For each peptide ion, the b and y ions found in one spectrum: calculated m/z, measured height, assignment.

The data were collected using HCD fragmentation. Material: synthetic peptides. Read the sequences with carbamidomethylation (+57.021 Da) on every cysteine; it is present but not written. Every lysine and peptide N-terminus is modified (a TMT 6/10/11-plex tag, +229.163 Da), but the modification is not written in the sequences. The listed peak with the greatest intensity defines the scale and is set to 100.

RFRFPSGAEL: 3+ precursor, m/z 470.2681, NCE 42
132.102;70.0 = y1
193.639;3.0 = b1++
345.224;16.0 = b3++
386.271;8.0 = b1
418.758;4.0 = b4++
467.285;4.0 = b5++
510.801;30.0 = b6++
533.340;4.0 = b2
539.311;100.0 = b7++
574.830;15.0 = b8++
639.351;4.0 = b9++
689.441;3.0 = b3
876.457;2.0 = y8

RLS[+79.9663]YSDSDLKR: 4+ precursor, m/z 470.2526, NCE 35
175.119;37.0 = y1
193.639;12.0 = b1++
250.181;3.0 = b2++
266.692;2.0 = y2++
323.234;100.0 = y3++
333.681;2.0 = b3++
380.748;2.0 = y4++
386.271;5.0 = b1
424.264;48.0 = y5++
481.777;12.0 = y6++
499.355;5.0 = b2
516.242;3.0 = b6++
525.293;31.0 = y7++
568.630;3.0 = b10+++
606.825;13.0 = y8++
617.271;8.0 = b8++

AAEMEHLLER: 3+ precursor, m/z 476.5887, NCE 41
175.119;43.0 = y1
301.207;21.0 = b1
304.162;8.0 = y2
334.198;8.0 = y5++
372.244;36.0 = b2
417.246;33.0 = y3
449.718;7.0 = b6++
501.287;100.0 = b3
530.330;46.0 = y4
632.328;34.0 = b4
667.389;16.0 = y5
761.370;32.0 = b5
796.431;5.0 = y6
927.472;2.0 = y7

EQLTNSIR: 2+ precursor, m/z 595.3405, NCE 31
175.119;100.0 = y1
288.203;10.0 = y2
359.213;39.0 = b1
375.235;7.0 = y3
487.271;23.0 = b2
489.278;5.0 = y4
590.326;16.0 = y5
600.355;34.0 = b3
701.403;25.0 = b4
703.410;17.0 = y6
815.446;26.0 = b5
831.468;37.0 = y7
902.478;51.0 = b6
1015.562;32.0 = b7

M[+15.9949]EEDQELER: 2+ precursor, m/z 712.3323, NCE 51
175.119;100.0 = y1
304.162;12.0 = y2
377.206;3.0 = b1
417.246;23.0 = y3
506.248;3.0 = b2
546.288;5.0 = y4
635.291;1.0 = b3
674.347;35.0 = y5
750.318;2.0 = b4
789.374;6.0 = y6
918.416;4.0 = y7
1047.459;3.0 = y8

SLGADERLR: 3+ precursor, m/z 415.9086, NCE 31
175.119;7.0 = y1
222.656;8.0 = y3++
287.177;100.0 = y4++
288.203;2.0 = y2
317.202;4.0 = b1
430.286;2.0 = b2
465.262;1.0 = y8++
479.761;3.0 = b7++
487.308;6.0 = b3
558.345;3.0 = b4
673.372;24.0 = b5

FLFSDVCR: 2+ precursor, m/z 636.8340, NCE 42
175.119;67.0 = y1
335.150;10.0 = y2
377.239;82.0 = b1
434.218;100.0 = y3
490.323;44.0 = b2
549.245;7.0 = y4
636.277;11.0 = y5
637.391;36.0 = b3
724.423;12.0 = b4
783.345;18.0 = y6
839.450;92.0 = b5
896.429;19.0 = y7
938.518;7.0 = b6